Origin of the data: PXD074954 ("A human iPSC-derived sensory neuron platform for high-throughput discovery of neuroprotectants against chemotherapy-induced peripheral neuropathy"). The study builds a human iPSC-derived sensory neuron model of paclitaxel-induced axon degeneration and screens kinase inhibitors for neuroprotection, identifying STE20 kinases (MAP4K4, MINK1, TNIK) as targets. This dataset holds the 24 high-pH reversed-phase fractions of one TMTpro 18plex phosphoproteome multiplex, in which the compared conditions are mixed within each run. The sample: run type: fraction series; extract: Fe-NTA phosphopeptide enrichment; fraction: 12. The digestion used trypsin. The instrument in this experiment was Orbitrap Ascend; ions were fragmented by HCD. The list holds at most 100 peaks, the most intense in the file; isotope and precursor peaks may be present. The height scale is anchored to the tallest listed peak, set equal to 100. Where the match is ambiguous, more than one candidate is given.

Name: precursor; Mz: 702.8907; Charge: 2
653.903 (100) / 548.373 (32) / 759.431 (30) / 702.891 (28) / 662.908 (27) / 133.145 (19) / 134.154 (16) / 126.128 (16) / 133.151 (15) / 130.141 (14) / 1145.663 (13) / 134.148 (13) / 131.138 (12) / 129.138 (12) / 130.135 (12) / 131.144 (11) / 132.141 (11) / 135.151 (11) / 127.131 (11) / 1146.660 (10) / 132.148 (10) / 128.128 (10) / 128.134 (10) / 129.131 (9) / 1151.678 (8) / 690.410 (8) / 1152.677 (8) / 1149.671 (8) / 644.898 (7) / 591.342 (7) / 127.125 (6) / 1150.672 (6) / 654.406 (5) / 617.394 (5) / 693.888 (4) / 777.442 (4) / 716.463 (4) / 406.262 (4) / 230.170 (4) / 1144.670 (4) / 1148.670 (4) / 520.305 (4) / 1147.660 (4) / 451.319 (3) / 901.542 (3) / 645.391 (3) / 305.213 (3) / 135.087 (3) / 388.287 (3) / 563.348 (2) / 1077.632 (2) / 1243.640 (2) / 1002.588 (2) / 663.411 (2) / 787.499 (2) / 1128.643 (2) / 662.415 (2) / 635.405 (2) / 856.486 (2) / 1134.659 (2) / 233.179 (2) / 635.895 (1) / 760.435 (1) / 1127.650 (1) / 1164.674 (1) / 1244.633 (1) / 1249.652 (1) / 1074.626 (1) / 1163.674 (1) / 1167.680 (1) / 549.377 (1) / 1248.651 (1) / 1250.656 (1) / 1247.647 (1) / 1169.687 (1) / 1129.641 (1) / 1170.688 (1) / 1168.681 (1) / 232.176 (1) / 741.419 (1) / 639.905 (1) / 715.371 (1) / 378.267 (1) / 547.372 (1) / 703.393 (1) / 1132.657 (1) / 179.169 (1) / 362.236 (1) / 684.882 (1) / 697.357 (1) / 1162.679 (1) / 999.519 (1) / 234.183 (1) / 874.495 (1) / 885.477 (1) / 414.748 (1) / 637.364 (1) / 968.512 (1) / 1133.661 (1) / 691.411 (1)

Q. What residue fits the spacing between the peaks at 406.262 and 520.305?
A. The gap comes to 114.043. The residue that fits is asparagine (N), residue mass 114.043.

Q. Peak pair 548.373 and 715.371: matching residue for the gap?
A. Taking the difference yields 166.998, in agreement with serine (S) with phosphorylation, residue mass 166.998.

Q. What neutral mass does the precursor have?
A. Neutral mass = 2 × (m/z − 1.00728) = 1403.767 Da.

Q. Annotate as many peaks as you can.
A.
y1: 451.319
y2: 548.373
y3: 715.371
y5: 885.477
y6: 999.519
b1: 406.262
b2: 520.305
b3: 591.342
b4: 690.410
y3-H3PO4: 617.394
y3-H2O: 697.357
y4-H3PO4: 716.463
y5-H3PO4: 787.499
y6-H3PO4: 901.542
b5-H3PO4: 759.431
b6-H3PO4: 856.486
a1: 378.267
a3: 563.348
a4: 662.415
parent-H3PO4 2+: 653.903
parent-H2O 2+: 693.888
parent 2+: 702.891
intact tag: 305.213
reporter ion: 126.128
reporter ion: 127.125
reporter ion: 127.131
reporter ion: 128.128
reporter ion: 128.134
reporter ion: 129.131
reporter ion: 129.138
reporter ion: 130.135
reporter ion: 130.141
reporter ion: 131.138
reporter ion: 131.144
reporter ion: 132.141
reporter ion: 132.148
reporter ion: 133.145
reporter ion: 133.151
reporter ion: 134.148
reporter ion: 134.154
reporter ion: 135.151
y2 isotope: 549.377
parent-H3PO4 2+ isotope: 654.406
b4 isotope: 691.411
parent 2+ isotope: 703.393
b5-H3PO4 isotope: 760.435

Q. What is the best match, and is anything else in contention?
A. [TMTpro]-TNAVS[Phospho]PK[TMTpro]
Conf.: 99%

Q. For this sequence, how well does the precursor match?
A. Referenced to the computed m/z of 702.8908, the error is -0.2 ppm.